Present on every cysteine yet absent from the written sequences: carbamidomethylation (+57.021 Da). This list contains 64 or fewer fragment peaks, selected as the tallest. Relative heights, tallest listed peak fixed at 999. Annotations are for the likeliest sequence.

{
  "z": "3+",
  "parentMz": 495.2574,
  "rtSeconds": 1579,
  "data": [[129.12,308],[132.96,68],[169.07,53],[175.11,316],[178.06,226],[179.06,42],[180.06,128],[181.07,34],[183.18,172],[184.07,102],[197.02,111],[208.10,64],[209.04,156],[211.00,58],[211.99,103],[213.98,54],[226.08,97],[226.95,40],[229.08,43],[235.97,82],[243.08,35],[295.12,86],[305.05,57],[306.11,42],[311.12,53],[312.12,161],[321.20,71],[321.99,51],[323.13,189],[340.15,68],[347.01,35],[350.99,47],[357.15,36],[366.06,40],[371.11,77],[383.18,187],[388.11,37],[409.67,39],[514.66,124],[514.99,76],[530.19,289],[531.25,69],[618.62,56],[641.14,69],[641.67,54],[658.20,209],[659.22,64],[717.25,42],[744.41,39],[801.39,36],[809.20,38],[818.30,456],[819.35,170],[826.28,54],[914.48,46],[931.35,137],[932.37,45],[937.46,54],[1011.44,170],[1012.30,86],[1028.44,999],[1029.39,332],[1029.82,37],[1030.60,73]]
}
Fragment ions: 175.11 y1 +R, 312.12 y2 +H, 383.18 y3 +A, 530.19 y4 +F, 658.20 y5 +Q, 818.30 y6 +C, 409.67 y6^2, 931.35 y7 +I, 1028.44 y8 +P, 514.66 y8^2, 213.98 b2 +VN, 826.28 b7, 295.12 y2-NH3, 1011.44 y8-NH3, 197.02 b2-NH3, 531.25 y4 13C, 659.22 y5 13C, 819.35 y6 13C, 932.37 y7 13C, 1012.30 y8-NH3 13C, 1029.39 y8 13C
Candidates, best first:
1) VNNKPICQFAHR (confidence 0.99)
Molecular formula: C64H102N22O17S
Calculated mass: 1482.7514 Da
Share of listed intensity explained: 56%
Bonds covered: 9 of 11
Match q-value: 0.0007
Precursor neutral mass: 1482.750 Da

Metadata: The proteins had been digested by trypsin. Ion dissociation was performed by HCD. Expect fragment mass errors of up to 0.5 m/z.